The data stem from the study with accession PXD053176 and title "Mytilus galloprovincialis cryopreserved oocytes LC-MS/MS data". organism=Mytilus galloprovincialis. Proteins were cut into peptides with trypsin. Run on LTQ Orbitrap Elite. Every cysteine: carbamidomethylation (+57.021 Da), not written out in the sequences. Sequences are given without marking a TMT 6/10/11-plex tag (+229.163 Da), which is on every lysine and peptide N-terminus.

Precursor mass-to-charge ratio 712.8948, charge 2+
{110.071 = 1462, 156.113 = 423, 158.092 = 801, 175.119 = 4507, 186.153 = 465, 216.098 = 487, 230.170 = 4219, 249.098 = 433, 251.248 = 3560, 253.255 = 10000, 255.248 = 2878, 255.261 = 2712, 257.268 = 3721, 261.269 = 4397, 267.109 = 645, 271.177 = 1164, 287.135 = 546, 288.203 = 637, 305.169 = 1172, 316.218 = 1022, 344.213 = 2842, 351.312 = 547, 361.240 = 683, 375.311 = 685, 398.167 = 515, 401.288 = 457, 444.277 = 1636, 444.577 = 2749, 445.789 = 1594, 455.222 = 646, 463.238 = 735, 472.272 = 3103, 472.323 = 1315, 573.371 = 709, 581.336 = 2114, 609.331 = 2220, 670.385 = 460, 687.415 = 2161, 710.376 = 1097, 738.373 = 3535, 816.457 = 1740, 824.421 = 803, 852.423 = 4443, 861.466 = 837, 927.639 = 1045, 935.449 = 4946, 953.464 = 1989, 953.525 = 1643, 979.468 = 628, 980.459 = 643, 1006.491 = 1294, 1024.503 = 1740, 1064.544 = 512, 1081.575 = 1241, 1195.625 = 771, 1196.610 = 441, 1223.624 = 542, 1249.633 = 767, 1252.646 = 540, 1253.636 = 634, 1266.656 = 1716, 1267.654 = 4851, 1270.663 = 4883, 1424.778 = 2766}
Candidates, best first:
- NQHENTALLR, high
Modifications: only the fixed ones | Chemical formula: C57[13C]4H102N19[15N]O19 | Precursor mass error: +1.1 ppm | Explained intensity: 52% | Bond coverage: 9 of 9 | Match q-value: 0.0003 | Residues whose order the peaks leave open: none
Fragment annotation:
mz,ion
110.071,imm. H
158.092,y1-NH3
175.119,y1
216.098,internal NT
230.170,whole tag
249.098,internal HE-H2O
267.109,internal HE
271.177,y2-NH3
287.135,internal NTA
288.203,y2
316.218,a1
344.213,b1
401.288,y3
444.277,a2
472.272,b2
472.323,y4
573.371,y5
581.336,a3
609.331,b3
670.385,y6-NH3
687.415,y6
710.376,a4
738.373,b4
816.457,y7
824.421,a5
852.423,b5
935.449,b6-H2O
953.464,b6
953.525,y8
1006.491,b7-H2O
1024.503,b7
1064.544,y9-NH3
1081.575,y9
1424.778,precursor